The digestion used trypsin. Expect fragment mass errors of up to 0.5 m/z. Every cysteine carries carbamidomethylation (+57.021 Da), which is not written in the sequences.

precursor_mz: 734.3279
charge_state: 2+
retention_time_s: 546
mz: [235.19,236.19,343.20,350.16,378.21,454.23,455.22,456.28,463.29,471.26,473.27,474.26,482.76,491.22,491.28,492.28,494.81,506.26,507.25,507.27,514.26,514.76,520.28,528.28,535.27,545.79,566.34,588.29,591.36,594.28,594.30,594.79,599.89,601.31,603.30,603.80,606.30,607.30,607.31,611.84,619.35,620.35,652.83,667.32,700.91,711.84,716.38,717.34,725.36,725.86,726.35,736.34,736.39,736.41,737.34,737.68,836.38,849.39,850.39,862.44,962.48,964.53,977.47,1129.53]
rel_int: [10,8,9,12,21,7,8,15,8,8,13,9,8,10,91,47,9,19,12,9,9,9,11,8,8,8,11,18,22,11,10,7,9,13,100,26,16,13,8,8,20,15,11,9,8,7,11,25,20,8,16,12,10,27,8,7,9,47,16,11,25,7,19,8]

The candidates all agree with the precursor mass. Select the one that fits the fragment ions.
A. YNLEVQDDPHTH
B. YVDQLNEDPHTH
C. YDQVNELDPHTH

Option: B; peptide: YVDQLNEDPHTH. b and y ions matched in the spectrum: 9 for A, 12 for B and 9 for C.

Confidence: high
Labelled peaks:
235.19,a_2
350.16,a_3
378.21,b_3
473.27,y_4-18
491.28,y_4
506.26,b_4
545.79,y_9^2
588.29,y_5-18
591.36,a_5
601.31,b_5-18
603.30,y_10^2
606.30,y_5
619.35,b_5
652.83,y_11^2
716.38,b_6-17
717.34,y_6-18
725.36,precursor-18^2
849.39,y_7
850.39,y_7 M+1
862.44,b_7
962.48,y_8
977.47,b_8